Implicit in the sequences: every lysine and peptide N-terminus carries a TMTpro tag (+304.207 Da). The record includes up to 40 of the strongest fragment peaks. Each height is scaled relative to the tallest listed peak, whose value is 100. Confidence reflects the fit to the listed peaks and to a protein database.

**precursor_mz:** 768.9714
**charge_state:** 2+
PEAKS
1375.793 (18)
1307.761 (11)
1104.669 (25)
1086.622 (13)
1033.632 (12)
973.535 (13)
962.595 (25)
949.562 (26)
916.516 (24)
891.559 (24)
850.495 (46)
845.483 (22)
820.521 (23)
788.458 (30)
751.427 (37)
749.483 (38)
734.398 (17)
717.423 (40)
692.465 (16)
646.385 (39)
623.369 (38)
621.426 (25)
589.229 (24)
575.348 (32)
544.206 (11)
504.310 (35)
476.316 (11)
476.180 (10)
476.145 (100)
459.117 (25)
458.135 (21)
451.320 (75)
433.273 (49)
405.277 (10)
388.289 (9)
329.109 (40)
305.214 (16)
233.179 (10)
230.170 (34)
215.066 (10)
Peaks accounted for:
451.32	y1
621.43	y3
692.47	y4
749.48	y5
820.52	y6
891.56	y7
962.60	y8
1033.63	y9
1104.67	y10
433.27	b1
504.31	b2
575.35	b3
646.39	b4
717.42	b5
788.46	b6
845.48	b7
916.52	b8
973.54	b9
1086.62	b10
405.28	a1
476.32	a2
305.21	intact tag
Likeliest peptide: QAAAAAGAGLK
How sure: 0.99
Monoisotopic mass: 1535.9281 Da; Error: +0.1 ppm; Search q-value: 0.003; Protein's organism: Mus musculus; Precursor neutral mass: 1535.928 Da; Cleavage: one end was not made by the enzyme; Stretches of unproven order: none

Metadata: Organism(s): Mus musculus. Recorded for this sample: strain: C57BL/6J; genotype: wild type; mixed in run: ages 6, 15, 24 and 30 months. Protein cleavage by trypsin. The instrument used was Orbitrap Fusion Lumos.